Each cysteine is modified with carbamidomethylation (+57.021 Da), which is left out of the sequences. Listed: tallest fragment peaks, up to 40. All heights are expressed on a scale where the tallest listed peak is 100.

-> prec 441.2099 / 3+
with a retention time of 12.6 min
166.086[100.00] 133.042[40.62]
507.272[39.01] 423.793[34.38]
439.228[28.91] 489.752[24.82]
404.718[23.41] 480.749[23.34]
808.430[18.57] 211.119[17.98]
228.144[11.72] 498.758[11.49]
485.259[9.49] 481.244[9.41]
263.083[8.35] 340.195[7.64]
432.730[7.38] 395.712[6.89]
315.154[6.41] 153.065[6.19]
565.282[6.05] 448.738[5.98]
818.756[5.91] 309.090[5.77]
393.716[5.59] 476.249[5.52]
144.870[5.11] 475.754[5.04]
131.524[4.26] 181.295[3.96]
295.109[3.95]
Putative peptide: ARKPPEESTCF (99%)
Elemental formula: C56H88N16O19S | Monoisotopic mass: 1320.6132 Da | Backbone bonds with an ion: 5 of 10 | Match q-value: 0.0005 | Protein match: ADAMTS-like protein 2 (Adamtsl2, Q7TSK7) | Residues: 846-856 | Protein's organism: Mus musculus | Stretches of unproven order: A1-R2, K3-E6, S8-T9
Assignments: 133.042 [immonium C(cam)], 166.086 [y1], 211.119 [b2-NH3], 228.144 [b2], 340.195 [b6++], 395.712 [b7-H2O++], 404.718 [b7++], 439.228 [b8-H2O++], 489.752 [b9-H2O++], 498.758 [b9++], 808.430 [b7]

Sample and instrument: The sample originates from Mus musculus. Recorded for this sample: strain: HEK293T (expression host); material: purified recombinant ADAMTSL2-Myc-6xHis protein. The sample was digested using chymotrypsin. Acquisition: HCD on Q Exactive.